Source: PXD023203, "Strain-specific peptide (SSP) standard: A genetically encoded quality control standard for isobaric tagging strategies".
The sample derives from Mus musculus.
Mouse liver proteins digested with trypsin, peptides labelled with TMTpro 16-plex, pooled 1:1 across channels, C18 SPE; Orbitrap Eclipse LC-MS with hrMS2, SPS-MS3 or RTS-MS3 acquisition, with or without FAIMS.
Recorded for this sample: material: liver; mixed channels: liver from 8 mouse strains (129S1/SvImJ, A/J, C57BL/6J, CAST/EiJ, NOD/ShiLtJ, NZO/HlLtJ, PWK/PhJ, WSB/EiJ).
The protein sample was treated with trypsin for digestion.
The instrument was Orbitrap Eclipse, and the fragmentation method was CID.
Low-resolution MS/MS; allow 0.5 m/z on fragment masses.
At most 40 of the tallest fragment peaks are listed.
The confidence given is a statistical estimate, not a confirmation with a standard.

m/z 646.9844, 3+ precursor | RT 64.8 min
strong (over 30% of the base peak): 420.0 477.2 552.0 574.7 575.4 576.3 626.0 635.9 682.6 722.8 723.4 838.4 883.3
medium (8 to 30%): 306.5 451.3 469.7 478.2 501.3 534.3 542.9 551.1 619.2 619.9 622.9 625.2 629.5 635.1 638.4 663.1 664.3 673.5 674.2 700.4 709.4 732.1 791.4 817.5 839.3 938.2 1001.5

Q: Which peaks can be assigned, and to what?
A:
  420.0 y3 +NMR
  477.2 y4 +G
  576.3 y5 +V
  791.4 y7 +QS
  938.2 y8 +M(ox)
  469.7 y8++
  551.1 y9++ +Y
  638.4 b3 +(tmtpro)-YLG
  709.4 b4 +A
  838.4 b5 +E
  1001.5 b6 +Y
  574.7 b7++ +M(ox)
  682.6 b9++ +QS
  732.1 b10++ +V
  817.5 b12++ +GN
  883.3 b13++ +M
  673.5 b9-H2O++
  722.8 b10-H2O++
  478.2 y4 iso1
  839.3 b5 iso1

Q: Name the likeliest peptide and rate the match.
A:
#1 (tmtpro)-YLGAEYM(ox)QSVGNMR, 99%